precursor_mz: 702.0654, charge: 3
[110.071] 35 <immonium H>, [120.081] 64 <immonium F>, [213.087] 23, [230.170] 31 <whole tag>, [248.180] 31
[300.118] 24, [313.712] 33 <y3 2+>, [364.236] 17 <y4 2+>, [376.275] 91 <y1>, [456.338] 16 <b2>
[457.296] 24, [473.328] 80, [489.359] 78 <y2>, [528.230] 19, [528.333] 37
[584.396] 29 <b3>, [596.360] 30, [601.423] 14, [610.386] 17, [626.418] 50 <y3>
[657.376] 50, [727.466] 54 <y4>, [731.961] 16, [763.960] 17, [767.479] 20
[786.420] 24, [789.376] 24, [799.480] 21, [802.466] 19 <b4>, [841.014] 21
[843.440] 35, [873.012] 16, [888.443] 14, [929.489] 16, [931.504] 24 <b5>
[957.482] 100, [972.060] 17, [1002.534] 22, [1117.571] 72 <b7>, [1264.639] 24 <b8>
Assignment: [+229.1629]-ILQW[+31.9898]EADFLTHLK[+229.1629] 0.90
Modified residues: a TMT 6/10/11-plex tag on the N-terminus, dioxidation on W4 and a TMT 6/10/11-plex tag on K13
Formula: C93[13C]8H156N20[15N]2O26
Error: -1.3 ppm
Bond coverage: 10 of 12
Organism: Chaetomium thermophilum
Precursor neutral mass: 2103.174 Da
Stretches of unproven order: I1-L2, A6-D7

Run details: organism=Thermochaetoides thermophila. Experimental condition: strain: CGMCC 3.17990; material: mycelium; medium: CCM medium; time: 3 days growth; temperature: 30, 50 and 55 °C mixed in one TMT set; fraction: 15. The digest was prepared with trypsin. MS instrument: Q Exactive Plus | fragmentation: HCD.